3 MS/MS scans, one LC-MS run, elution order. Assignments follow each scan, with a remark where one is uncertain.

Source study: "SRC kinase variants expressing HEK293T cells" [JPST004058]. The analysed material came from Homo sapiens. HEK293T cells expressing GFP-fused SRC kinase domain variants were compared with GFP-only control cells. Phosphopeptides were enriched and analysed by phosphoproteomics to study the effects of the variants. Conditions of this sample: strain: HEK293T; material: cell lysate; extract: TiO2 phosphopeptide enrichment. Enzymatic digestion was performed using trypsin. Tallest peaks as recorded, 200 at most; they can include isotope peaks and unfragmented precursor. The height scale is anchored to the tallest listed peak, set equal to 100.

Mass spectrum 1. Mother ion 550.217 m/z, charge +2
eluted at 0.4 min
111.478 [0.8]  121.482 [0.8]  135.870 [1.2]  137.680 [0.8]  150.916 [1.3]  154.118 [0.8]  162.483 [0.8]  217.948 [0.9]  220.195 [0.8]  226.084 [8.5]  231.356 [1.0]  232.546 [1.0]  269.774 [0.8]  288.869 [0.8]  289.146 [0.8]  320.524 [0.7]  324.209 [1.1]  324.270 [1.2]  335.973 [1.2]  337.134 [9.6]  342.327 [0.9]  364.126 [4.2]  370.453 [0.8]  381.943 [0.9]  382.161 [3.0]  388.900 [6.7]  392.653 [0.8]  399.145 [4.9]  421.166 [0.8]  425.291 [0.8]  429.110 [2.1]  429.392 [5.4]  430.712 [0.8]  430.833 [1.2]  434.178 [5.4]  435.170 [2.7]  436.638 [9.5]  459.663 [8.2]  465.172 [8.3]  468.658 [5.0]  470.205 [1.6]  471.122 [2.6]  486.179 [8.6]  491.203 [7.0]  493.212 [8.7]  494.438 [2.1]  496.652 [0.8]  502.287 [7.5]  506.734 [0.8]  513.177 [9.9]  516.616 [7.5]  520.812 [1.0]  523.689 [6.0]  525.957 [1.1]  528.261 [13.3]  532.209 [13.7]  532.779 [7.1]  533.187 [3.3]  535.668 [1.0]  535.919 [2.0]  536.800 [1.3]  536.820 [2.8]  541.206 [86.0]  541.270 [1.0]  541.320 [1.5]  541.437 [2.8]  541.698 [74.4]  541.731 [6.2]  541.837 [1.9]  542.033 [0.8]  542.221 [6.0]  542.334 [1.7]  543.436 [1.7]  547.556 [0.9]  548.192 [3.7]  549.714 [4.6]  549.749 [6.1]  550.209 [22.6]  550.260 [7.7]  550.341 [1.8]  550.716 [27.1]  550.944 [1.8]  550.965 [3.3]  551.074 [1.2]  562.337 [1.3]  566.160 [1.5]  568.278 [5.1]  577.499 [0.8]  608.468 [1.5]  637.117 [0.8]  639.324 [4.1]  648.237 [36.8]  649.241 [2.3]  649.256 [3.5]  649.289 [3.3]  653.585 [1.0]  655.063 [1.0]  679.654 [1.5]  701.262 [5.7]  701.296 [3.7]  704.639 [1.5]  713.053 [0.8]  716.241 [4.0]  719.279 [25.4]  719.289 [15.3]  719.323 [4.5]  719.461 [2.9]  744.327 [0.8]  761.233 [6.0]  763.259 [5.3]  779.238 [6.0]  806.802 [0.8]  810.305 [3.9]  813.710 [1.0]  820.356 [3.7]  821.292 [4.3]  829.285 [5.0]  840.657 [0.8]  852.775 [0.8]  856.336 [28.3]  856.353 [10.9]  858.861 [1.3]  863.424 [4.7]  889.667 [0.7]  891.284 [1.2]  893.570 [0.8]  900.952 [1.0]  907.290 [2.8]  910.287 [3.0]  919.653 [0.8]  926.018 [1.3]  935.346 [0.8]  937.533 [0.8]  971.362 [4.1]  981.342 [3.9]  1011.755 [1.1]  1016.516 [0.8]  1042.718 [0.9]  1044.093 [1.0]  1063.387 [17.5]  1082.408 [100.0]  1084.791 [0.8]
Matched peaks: {"226.084": "b2-H2O", "364.126": "b3-NH3", "434.178": "b4-H2O", "435.170": "b4-NH3", "486.179": "y7^2+", "541.206": "precursor-H2O^2+", "541.698": "precursor-NH3^2+", "648.237": "y4", "649.241": "y4 isotope", "701.262": "y5-H2O", "719.279": "y5", "779.238": "b6-NH3", "856.336": "y6", "907.290": "b7-H2O", "971.362": "y7"}
Suggested sequence: QDHATY(+79.97)ER, good

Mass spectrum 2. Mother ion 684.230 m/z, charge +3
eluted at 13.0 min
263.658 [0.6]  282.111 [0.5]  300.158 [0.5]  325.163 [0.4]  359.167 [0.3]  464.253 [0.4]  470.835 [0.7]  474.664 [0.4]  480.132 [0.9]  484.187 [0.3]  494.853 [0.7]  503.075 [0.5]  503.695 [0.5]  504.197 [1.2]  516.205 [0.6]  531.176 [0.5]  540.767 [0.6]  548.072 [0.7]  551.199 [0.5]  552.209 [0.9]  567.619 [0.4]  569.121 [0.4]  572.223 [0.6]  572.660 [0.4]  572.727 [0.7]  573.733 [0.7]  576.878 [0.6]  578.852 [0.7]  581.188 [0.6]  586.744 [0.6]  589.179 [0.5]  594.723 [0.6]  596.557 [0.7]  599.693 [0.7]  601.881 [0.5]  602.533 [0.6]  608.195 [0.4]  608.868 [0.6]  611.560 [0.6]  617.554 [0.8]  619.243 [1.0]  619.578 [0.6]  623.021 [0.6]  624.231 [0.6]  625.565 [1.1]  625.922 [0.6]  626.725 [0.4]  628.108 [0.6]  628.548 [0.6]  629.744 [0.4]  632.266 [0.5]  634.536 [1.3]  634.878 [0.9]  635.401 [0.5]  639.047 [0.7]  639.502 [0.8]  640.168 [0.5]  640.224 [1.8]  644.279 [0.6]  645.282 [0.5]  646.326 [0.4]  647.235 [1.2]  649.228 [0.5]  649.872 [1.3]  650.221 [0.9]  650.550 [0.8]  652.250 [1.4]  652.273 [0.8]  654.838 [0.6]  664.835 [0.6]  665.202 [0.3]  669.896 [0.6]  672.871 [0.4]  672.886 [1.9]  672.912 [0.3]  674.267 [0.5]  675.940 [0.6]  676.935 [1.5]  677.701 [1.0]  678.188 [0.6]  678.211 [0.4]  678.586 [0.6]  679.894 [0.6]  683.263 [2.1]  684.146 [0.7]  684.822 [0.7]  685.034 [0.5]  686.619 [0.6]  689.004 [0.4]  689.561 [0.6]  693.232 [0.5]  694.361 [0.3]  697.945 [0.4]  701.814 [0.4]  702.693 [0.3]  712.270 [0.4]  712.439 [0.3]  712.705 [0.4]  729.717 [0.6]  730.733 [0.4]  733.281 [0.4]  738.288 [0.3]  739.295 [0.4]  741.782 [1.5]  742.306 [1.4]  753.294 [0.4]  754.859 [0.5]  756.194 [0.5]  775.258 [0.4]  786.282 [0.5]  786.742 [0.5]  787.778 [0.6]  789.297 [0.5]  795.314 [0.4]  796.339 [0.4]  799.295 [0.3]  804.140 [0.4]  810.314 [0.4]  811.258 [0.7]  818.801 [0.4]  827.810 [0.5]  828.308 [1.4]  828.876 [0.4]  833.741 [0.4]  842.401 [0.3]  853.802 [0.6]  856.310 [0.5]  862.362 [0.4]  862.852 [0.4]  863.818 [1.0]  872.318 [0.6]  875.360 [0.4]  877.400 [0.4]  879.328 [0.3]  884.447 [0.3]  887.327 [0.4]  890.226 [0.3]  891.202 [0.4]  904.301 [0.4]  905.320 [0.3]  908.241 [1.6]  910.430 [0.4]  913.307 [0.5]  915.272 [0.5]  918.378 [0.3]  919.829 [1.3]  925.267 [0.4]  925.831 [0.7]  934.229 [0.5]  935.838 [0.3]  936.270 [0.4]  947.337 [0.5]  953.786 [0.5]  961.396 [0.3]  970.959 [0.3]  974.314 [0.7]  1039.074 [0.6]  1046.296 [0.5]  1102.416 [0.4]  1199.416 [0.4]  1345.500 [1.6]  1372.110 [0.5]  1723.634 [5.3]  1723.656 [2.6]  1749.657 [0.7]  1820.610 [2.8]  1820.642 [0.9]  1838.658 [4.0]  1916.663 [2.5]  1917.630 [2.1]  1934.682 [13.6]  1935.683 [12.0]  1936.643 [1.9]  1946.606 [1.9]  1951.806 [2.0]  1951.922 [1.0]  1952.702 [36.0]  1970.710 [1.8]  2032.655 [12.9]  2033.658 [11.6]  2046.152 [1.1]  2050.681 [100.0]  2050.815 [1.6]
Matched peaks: {"503.695": "y7^2+", "552.209": "y13^3+", "569.121": "b5", "572.223": "y8^2+", "572.727": "y8^2+ isotope", "608.195": "b6-H3PO4", "629.744": "y9^2+", "729.717": "b12-H3PO4^2+", "733.281": "y11-NH3^2+", "738.288": "y5", "741.782": "y11^2+", "799.295": "y12^2+", "811.258": "b13-H3PO4^2+", "818.801": "y13-H2O^2+", "827.810": "y13^2+", "875.360": "y6", "890.226": "b8-H2O", "891.202": "b8-NH3", "908.241": "b8", "915.272": "b14-H2O^2+", "919.829": "y15-H3PO4^2+", "947.337": "b9-H3PO4", "1345.500": "y10", "1723.634": "y14-H3PO4", "1838.658": "y15-H3PO4", "1936.643": "y15", "2050.681": "precursor"}
Suggested sequence: NDS(+79.97)GDHSDHMHY(+79.97)YQGK, tentative; alternatively NDS(+79.97)GDHSDHMHYY(+79.97)QGK, tentative
The doubt is over which residue is modified.

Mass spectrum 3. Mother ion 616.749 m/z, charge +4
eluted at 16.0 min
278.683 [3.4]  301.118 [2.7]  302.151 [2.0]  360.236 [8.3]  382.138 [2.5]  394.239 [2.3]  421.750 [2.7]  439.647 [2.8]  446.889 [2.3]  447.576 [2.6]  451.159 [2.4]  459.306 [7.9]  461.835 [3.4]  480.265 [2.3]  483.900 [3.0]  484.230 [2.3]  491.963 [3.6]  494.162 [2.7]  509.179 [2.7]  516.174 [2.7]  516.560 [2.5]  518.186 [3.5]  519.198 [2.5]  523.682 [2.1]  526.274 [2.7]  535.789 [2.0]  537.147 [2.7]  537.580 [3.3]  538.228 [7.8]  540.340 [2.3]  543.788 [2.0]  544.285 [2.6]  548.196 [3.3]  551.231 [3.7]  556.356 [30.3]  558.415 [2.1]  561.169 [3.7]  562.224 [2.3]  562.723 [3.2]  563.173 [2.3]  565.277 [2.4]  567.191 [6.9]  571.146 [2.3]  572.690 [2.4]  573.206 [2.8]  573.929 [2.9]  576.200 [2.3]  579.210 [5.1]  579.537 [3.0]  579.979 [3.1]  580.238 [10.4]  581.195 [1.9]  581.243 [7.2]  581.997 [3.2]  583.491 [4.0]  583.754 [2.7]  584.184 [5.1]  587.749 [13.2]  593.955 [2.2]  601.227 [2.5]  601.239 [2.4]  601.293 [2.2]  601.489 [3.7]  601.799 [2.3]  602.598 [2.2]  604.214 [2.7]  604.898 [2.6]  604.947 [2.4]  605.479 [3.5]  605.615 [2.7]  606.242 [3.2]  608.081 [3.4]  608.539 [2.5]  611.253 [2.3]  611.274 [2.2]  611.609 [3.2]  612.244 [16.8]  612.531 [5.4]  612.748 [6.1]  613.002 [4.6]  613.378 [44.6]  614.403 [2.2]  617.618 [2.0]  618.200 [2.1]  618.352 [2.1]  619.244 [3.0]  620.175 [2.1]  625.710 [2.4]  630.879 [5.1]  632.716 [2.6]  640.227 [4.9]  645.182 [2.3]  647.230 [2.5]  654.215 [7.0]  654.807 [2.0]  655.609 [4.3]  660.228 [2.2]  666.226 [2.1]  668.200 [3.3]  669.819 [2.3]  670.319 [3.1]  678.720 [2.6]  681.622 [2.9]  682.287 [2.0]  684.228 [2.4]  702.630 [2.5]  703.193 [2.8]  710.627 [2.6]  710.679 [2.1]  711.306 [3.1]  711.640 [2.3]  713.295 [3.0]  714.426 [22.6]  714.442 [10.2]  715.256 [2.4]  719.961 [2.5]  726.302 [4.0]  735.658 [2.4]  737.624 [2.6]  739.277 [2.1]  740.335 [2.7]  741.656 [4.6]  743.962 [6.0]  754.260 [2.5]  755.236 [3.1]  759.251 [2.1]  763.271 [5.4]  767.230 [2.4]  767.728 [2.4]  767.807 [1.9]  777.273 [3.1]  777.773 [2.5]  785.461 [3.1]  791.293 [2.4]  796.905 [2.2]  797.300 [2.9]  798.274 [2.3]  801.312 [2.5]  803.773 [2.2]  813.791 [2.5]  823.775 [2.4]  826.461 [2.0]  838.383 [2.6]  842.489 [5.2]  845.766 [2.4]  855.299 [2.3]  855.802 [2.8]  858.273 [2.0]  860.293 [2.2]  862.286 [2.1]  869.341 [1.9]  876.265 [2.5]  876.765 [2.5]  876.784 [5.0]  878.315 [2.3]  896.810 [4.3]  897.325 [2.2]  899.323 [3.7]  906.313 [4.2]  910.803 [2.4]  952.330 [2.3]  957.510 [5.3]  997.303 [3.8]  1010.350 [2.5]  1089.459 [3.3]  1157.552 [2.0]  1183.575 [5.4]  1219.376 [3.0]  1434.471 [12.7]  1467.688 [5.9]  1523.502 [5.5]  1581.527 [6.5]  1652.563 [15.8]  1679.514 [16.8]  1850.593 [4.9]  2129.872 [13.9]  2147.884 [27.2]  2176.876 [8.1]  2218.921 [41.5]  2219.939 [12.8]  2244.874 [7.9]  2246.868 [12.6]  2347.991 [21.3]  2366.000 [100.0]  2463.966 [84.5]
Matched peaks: -
Suggested sequence: no reliable match